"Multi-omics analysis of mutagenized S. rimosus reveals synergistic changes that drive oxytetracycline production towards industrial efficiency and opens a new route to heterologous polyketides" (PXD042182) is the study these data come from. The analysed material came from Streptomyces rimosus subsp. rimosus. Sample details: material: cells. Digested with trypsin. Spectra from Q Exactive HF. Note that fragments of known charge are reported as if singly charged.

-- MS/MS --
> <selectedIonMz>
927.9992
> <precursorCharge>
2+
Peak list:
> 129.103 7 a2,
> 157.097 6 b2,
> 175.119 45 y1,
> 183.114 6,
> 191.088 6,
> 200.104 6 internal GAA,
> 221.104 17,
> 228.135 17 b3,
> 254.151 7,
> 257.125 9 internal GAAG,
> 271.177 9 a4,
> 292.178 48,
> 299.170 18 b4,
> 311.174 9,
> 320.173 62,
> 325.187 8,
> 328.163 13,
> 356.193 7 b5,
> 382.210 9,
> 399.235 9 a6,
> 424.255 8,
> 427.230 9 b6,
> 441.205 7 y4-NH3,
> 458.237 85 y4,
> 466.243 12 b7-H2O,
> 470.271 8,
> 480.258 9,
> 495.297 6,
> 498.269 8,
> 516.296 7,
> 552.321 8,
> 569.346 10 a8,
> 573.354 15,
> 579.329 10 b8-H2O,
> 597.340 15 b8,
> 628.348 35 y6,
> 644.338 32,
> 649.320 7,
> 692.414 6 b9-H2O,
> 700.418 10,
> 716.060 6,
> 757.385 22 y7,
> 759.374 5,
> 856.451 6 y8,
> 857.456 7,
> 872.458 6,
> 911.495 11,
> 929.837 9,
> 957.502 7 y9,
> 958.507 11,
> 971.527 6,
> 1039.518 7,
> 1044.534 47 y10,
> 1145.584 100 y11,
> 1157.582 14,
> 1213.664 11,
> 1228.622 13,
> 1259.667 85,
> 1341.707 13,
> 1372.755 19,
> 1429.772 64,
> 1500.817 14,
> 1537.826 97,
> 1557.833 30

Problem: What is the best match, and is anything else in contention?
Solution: VGAAGAGLLTSTVEGIPADR (confidence 99%)